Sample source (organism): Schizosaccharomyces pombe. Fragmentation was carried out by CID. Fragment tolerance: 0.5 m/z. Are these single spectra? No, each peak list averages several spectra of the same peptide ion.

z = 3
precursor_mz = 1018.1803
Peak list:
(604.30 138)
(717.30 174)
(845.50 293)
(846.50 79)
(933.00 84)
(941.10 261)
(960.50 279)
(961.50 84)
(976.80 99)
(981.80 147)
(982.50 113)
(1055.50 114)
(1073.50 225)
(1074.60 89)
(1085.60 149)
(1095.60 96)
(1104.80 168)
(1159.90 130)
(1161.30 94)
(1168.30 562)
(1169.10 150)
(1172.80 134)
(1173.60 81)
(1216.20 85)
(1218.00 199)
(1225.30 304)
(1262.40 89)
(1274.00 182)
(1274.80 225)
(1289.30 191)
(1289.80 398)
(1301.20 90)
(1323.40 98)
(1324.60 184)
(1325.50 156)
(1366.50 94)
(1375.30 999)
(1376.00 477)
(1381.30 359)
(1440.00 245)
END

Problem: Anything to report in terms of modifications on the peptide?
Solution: No, there is none to report.

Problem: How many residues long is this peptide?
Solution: It has 27 residues.

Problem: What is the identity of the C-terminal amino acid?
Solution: R (arginine).

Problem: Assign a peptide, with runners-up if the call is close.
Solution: YQDVLVFESETYGHVLVLDGAIQATER [99%]

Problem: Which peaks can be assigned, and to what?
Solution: 604.30 [y5]; 717.30 [y6]; 845.50 [y8]; 960.50 [y9]; 1073.50 [y10]; 1172.80 [y11]; 1168.30 [y21^2]; 1218.00 [y22^2]; 1274.00 [y23^2]; 1381.30 [y25^2]; 941.10 [b16^2]; 1104.80 [b19^2]; 1225.30 [b22^2]; 1289.30 [b23^2]; 1324.60 [b24^2]; 1375.30 [b25^2]; 1440.00 [b26^2]; 1055.50 [y10-H2O]; 1095.60 [b19-H2O^2]; 1216.20 [b22-H2O^2]; 846.50 [y8+i]; 961.50 [y9+i]; 1074.60 [y10+i]

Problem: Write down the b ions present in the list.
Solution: b16, b19, b22, b23, b24, b25 and b26.

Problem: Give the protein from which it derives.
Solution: Spermidine synthase (SPBC12C2.07c, Q09741), residues 43 to 69.